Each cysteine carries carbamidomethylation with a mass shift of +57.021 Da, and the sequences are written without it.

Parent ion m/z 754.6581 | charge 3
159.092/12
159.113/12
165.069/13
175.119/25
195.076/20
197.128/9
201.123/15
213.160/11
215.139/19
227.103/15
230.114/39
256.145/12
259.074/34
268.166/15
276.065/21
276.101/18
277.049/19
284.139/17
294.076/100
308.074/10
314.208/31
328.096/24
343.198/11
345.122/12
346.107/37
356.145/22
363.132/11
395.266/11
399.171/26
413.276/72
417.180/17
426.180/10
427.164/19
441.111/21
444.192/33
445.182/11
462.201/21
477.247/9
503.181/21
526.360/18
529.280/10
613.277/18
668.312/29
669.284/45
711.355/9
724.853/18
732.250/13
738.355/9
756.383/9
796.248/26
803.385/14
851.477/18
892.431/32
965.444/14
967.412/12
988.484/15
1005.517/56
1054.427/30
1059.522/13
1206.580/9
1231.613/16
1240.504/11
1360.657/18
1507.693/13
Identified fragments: {"294.076": "y2", "441.111": "y3", "796.248": "y6", "276.101": "b2", "363.132": "b3", "462.201": "b4", "276.065": "y2-H2O", "732.250": "y6-CH4SO", "259.074": "b2-NH3", "345.122": "b3-H2O", "346.107": "b3-NH3", "444.192": "b4-H2O", "711.355": "b7-H2O", "1206.580": "b11-H2O", "668.312": "b12-H2O 2+", "724.853": "b13-H2O 2+", "268.166": "int PGI", "356.145": "int PEE", "477.247": "int PHEI", "503.181": "int PEEM[Oxidation]", "529.280": "int PGIFN"}
Shortlist:
1) QM[Oxidation]SVPGIFNPHEIPEEM[Oxidation]CD, fairly high, 90%
Elemental formula: C95H144N24O34S3 | Precursor mass error: +3.8 ppm | Intensity explained: 37% | Bonds covered: 6 of 18 | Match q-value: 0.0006 | Protein's organism: Homo sapiens | Measured neutral mass: 2260.952 Da | Residues the ladder does not order: Q1-M2, P5-I13, P14-E16, C18-D19

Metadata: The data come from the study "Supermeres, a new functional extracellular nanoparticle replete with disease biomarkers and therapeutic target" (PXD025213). Sampled organism(s): Homo sapiens. Digestion: trypsin. Note that the data were acquired on Q Exactive Plus with HCD fragmentation.